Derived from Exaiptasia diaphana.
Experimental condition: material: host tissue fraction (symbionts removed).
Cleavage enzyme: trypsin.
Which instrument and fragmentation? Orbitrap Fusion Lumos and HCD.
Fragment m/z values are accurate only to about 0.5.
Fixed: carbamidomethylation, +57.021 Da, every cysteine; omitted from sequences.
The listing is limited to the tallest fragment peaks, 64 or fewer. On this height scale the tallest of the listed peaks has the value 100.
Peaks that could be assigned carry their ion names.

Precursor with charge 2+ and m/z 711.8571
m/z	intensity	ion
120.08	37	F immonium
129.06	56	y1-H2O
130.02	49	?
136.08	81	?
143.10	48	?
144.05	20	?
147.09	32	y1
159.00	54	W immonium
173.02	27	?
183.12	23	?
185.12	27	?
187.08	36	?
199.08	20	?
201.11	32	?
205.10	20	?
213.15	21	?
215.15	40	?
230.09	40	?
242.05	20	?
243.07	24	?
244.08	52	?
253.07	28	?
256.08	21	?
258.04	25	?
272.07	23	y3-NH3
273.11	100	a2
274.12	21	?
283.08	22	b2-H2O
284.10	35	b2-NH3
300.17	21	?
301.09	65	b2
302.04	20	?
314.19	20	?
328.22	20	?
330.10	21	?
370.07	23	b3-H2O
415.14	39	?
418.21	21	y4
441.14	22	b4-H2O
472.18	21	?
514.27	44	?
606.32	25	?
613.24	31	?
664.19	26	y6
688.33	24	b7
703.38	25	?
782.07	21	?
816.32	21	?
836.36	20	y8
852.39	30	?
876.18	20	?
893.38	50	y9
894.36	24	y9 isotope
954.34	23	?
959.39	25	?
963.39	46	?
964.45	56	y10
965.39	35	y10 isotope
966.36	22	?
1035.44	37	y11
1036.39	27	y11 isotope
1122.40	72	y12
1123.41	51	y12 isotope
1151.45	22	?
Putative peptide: NWSAAGTAFVEAAK
Posterior probability: 99%
Elemental formula: C64H95N17O20; Theoretical neutral mass: 1421.6939 Da; Matched intensity: 43%; Bonds covered: 9 of 13; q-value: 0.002; Protein: Alpha-soluble NSF attachment protein (A0A913Y4U7); Order not shown by the fragments: N1-W2, F9-V10, E11-A13